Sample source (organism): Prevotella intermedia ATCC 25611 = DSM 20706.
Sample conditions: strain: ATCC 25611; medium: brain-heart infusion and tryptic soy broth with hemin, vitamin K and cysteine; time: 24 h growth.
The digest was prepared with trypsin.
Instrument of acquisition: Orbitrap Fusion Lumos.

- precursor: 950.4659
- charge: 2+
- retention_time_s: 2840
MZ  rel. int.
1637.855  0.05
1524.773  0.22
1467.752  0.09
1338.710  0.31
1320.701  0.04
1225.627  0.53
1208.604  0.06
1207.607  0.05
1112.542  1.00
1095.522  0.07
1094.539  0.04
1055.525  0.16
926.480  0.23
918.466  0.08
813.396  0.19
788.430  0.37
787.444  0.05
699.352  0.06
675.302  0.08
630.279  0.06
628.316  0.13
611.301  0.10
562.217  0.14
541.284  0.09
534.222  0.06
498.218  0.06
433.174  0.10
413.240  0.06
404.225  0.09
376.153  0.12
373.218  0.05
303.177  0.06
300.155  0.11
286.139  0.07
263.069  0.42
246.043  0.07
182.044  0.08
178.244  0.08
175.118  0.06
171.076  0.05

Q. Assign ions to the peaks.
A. 175.118 y1 +R | 303.177 y3 +GA | 404.225 y4 +T | 541.284 y5 +H | 628.316 y6 +S | 699.352 y7 +A | 813.396 y8 +N | 926.480 y9 +L | 1055.525 y10 +E | 1112.542 y11 +G | 1225.627 y12 +L | 1338.710 y13 +L | 1467.752 y14 +E | 1524.773 y15 +G | 1637.855 y16 +L | 263.069 b2 +DM[Oxidation] | 376.153 b3 +L | 433.174 b4 +G | 562.217 b5 +E | 675.302 b6 +L | 1094.539 y11-H2O | 1095.522 y11-NH3 | 1207.607 y12-H2O | 1208.604 y12-NH3 | 1320.701 y13-H2O | 498.218 b5-CH4SO | 611.301 b6-CH4SO | 534.222 a5 | 918.466 precursor-CH4SO++ | 300.155 internal LGE | 413.240 internal LGEL

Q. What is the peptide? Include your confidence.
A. DM[Oxidation]LGELLGELNASHTGAR (0.99)

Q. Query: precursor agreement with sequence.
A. Theory gives m/z 950.4651; the error is then +0.9 ppm.

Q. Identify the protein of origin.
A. Tricorn protease homolog (CUB97_03705, A0A2M8M8C2), residues 743 to 760; the same sequence is also encoded elsewhere (other genes: 13).